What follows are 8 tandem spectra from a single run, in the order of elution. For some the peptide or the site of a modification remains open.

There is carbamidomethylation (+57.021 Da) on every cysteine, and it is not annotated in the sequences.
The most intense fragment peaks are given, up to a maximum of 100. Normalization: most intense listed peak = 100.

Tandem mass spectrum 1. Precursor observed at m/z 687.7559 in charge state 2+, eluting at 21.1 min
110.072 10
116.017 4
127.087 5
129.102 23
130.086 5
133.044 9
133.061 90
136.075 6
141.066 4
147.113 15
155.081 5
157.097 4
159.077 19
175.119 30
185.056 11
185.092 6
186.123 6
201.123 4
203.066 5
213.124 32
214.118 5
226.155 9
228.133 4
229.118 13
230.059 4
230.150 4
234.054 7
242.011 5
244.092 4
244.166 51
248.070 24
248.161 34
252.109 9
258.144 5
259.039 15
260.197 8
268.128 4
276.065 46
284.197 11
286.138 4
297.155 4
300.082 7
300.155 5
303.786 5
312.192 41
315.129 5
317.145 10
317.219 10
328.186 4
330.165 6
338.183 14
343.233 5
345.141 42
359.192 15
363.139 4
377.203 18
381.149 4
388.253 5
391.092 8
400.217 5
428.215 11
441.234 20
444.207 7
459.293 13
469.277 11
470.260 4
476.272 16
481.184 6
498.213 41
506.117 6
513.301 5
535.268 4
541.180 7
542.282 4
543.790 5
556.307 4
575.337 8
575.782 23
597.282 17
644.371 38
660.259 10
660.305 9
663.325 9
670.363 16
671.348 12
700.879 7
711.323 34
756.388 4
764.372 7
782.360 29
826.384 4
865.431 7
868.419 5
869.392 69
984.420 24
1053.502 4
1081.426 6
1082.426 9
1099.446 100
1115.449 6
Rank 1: DCN[Deamidated]DSANVCYR
How sure: 99%
Peak assignments:
1099.446  y9
869.392  y7
276.065  b2
498.213  y3
711.323  y5
175.119  y1
782.360  y6
248.070  a2
984.420  y8
597.282  y4
338.183  y2
1082.426  y9-17
133.044  immonium C(cam)
391.092  b3
481.184  y3-17
136.075  immonium Y
506.117  b4
1081.426  y9-18

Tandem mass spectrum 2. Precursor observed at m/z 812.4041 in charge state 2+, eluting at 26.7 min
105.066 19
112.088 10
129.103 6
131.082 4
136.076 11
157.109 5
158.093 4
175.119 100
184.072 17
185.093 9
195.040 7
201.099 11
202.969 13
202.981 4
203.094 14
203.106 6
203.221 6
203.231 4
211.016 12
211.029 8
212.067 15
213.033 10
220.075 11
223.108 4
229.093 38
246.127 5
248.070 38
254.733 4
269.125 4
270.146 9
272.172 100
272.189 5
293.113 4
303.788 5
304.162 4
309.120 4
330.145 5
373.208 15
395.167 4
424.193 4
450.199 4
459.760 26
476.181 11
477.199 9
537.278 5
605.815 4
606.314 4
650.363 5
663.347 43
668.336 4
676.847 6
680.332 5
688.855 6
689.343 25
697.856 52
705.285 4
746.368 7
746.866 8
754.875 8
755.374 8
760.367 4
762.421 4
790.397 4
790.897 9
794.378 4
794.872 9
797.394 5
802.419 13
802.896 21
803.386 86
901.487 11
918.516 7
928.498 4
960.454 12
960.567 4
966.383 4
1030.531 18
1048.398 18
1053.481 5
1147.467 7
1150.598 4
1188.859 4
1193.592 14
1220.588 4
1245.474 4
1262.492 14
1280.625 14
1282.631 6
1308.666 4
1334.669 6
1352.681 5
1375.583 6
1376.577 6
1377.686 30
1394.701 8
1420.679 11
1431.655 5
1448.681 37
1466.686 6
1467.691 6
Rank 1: NNPSYEVRPVYER as its M+1 isotope
How sure: 99%
Peak assignments:
175.119  y1
803.386  precursor-17(2+)
697.856  y11(2+)
663.347  y5
229.093  b2
1448.681  b12
1377.686  y11-17
459.760  y7(2+)
689.343  y11-17(2+)
802.896  precursor-18(2+)
1030.531  y8-17
212.067  b2-17
1280.625  y10-17
1193.592  y9-17
802.419  y6-17
960.454  b8
136.076  immonium Y
1420.679  a12
201.099  a2
901.487  y7-17
112.088  immonium R-17
185.093  internal PS
477.199  internal PSYE
755.374  y12(2+) isotope
1394.701  y11
754.875  y12(2+)
746.866  y12-17(2+) isotope
918.516  y7
746.368  y12-17(2+)
688.855  y11-18(2+)
1431.655  b12-17
157.109  y1-18
450.199  y3-17
309.120  b3-17
606.314  y9(2+) isotope
293.113  internal YE
605.815  y9(2+)
158.093  y1-17
304.162  y2
395.167  b4-18
705.285  b6

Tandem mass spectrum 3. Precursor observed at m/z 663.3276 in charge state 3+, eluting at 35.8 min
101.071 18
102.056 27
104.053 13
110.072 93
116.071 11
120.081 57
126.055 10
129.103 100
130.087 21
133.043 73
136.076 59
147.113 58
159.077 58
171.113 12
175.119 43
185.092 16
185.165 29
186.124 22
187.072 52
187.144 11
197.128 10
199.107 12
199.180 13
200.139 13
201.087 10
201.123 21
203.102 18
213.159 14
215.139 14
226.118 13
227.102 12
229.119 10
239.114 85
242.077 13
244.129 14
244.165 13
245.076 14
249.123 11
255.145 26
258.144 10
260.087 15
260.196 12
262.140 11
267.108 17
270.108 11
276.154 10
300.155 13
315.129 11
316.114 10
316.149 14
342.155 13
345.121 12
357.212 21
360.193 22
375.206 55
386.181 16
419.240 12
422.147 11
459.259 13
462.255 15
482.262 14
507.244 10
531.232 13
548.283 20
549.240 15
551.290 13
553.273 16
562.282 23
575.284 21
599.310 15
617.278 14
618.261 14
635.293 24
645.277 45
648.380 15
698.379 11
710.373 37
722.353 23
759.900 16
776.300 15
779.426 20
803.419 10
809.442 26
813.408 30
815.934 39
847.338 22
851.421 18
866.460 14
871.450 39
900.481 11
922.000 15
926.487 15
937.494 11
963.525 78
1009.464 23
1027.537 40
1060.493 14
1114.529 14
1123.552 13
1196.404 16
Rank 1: GKDSASDDAITLDVHSIDK as its M+1 isotope
How sure: 99%
Peak assignments:
129.103  y1-18
110.072  immonium H
147.113  y1
1027.537  y9
813.408  y7
186.124  b2
847.338  b9
130.087  y1-17
357.212  y3-18
599.310  y5
462.255  y4
776.300  b8
926.487  y8
244.129  y2-18
531.232  b11(2+)
300.155  y5(2+)
262.140  y2
698.379  y6

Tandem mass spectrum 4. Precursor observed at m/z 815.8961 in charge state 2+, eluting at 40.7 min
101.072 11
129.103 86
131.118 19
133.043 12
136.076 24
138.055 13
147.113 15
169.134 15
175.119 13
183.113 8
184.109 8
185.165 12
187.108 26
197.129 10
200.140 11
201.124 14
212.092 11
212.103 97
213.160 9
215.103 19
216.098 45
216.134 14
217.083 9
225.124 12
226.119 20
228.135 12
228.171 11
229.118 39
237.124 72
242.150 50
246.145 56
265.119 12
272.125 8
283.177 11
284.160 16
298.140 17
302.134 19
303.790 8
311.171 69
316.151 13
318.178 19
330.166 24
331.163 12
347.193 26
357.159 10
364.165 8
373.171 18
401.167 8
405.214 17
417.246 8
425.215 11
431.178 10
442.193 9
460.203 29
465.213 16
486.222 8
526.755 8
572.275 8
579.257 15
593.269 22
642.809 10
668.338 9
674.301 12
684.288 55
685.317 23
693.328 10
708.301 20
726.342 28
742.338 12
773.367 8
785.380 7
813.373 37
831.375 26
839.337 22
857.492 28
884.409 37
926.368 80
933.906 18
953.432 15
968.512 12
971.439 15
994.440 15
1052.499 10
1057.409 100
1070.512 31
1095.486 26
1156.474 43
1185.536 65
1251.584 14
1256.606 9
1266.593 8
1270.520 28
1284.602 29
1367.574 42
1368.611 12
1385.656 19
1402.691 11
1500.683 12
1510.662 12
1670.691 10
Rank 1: SKDEPQGAASVDVTNL
How sure: 90%
Peak assignments:
1185.536  b12
246.145  y2
229.118  y2-17
884.409  b9
813.373  b8
1070.512  b11
460.203  b4
1284.602  b13
347.193  y3
330.166  y3-17
685.317  b6
593.269  b12(2+)
302.134  internal SVD
1385.656  b14
373.171  internal KDE
298.140  internal DVT-18
953.432  b10-18
971.439  b10
216.134  b2
316.151  internal DVT
1368.611  b14-17
331.163  b3
228.135  y2-18
742.338  b7
425.215  internal PQGAA
101.072  immonium Q
693.328  b14(2+)
1052.499  b11-18
642.809  b13(2+)
442.193  b4-18
1256.606  a13
1266.593  b13-18
486.222  b10(2+)
526.755  b11-18(2+)
785.380  a8

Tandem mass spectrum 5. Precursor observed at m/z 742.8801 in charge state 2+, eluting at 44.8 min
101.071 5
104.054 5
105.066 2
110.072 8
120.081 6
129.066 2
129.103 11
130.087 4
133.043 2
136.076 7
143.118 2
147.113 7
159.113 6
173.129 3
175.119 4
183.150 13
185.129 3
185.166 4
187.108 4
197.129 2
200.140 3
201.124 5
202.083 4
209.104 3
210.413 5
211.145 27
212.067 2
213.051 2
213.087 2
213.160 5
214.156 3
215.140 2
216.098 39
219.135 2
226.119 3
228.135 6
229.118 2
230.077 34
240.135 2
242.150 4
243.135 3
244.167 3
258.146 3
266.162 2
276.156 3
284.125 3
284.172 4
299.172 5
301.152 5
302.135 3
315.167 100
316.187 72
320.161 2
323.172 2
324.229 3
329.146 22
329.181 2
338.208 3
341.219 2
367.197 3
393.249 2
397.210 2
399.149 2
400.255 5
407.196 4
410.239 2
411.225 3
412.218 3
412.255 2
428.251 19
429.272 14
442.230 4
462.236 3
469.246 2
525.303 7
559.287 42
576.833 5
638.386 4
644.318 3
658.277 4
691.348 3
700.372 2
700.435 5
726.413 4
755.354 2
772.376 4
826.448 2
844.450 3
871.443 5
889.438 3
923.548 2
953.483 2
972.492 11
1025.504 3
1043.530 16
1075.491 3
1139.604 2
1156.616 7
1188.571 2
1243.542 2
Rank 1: DNVLATVQSCIHK
How sure: 99%
Peak assignments:
315.167  internal VQS
230.077  b2
329.146  b3
1043.530  y9
129.103  y1-18
972.492  y8
110.072  immonium H
147.113  y1
1156.616  y10
871.443  y7
301.152  a3
101.071  immonium Q
284.172  y2
772.376  y6
442.230  b4
130.087  y1-17
202.083  a2
644.318  y5
266.162  y2-18
212.067  b2-18
133.043  immonium C(cam)
213.051  b2-17
329.181  internal TVQ
755.354  y6-17

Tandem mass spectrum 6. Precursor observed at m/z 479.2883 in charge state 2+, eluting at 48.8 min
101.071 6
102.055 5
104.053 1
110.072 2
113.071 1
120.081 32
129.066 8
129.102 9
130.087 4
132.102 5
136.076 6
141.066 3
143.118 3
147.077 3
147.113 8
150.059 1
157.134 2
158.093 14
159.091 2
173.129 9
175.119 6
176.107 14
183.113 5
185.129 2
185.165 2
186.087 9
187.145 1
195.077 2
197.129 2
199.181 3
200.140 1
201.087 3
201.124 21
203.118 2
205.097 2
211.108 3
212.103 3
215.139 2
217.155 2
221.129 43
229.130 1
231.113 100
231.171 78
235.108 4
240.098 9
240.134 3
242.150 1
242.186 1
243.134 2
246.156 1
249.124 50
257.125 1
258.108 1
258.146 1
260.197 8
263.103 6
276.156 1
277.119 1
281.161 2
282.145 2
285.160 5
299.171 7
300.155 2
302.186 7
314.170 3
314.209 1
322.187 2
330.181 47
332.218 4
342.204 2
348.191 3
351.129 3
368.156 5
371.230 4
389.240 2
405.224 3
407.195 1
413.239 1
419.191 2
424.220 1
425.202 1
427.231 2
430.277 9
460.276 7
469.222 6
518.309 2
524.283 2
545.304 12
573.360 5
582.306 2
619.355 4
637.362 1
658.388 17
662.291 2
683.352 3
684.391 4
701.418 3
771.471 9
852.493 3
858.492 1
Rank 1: NALIDALAR as its M+1 isotope
How sure: 70%
Peak assignments:
658.388  y6
158.093  a2
545.304  y5
430.277  y4
771.471  y7
186.087  b2
299.171  b3
175.119  y1
282.145  b3-17
281.161  b3-18
246.156  y2
229.130  y2-17

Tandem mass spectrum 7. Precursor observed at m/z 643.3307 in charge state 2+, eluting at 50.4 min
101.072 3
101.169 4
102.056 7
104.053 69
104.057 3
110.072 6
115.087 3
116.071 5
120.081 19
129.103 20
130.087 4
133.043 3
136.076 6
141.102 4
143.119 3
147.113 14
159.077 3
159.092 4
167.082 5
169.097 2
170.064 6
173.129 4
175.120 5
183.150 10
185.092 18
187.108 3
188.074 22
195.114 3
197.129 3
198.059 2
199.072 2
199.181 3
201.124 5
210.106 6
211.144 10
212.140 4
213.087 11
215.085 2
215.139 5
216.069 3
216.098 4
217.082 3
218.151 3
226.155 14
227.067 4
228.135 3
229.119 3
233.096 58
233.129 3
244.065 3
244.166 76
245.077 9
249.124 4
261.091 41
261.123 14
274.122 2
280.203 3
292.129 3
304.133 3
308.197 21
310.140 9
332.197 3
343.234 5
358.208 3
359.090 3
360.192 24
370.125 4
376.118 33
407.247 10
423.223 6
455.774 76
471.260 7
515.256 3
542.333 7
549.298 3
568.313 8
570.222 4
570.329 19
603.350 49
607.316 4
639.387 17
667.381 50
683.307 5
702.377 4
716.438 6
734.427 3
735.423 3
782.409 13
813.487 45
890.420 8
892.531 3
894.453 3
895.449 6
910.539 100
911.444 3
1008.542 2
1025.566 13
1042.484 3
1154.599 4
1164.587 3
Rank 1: MEDPPLPYVPK
How sure: 99%
Peak assignments:
910.539  y8
455.774  y8(2+)
244.166  y2
104.053  immonium M
233.096  a2
667.381  internal PPLPYV
603.350  y5
813.487  y7
261.091  b2
376.118  b3
360.192  internal PYV
308.197  internal PPL
129.103  y1-18
570.329  internal PLPYV
185.092  internal DP-28
226.155  y2-18
147.113  y1
261.123  internal PY
1025.566  y9
213.087  internal DP
407.247  y7(2+)
183.150  internal PL-28
211.144  internal PL
245.077  internal ED
310.140  internal DPP
568.313  internal PPLPY
471.260  internal PLPY
102.056  immonium E
423.223  internal DPPL
716.438  y6
136.076  immonium Y
343.234  y3
683.307  b6
130.087  y1-17
570.222  b5
1154.599  y10
227.067  internal ED-18
1042.484  b9
233.129  internal PY-28
195.114  internal PP
217.082  internal ED-28
197.129  internal VP
1008.542  y9-17

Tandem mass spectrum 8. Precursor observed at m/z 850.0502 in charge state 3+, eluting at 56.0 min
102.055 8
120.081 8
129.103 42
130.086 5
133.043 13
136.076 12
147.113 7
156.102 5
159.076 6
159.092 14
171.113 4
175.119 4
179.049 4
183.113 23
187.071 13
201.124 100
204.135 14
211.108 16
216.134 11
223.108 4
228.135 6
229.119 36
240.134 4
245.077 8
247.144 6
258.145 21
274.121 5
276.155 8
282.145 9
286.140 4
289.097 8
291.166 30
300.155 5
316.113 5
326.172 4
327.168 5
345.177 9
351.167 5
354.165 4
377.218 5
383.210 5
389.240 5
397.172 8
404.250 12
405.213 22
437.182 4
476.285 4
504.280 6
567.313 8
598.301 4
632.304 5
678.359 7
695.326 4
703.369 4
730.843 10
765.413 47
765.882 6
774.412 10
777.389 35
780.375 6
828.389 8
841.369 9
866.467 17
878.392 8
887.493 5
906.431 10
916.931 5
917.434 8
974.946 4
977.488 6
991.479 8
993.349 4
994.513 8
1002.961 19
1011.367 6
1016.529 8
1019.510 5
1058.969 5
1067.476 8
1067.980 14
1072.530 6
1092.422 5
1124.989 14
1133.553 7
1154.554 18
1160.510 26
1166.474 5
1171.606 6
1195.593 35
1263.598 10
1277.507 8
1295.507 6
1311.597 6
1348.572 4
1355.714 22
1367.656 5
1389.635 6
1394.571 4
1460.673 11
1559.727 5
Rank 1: unknown

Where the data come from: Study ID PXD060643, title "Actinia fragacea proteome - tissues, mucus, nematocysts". Source organism: Actinia fragacea. Sample conditions: extract: SDT buffer protein extract, trypsin digest. Protease: trypsin. The mass spectrometer used was Q Exactive HF, with HCD as the fragmentation method.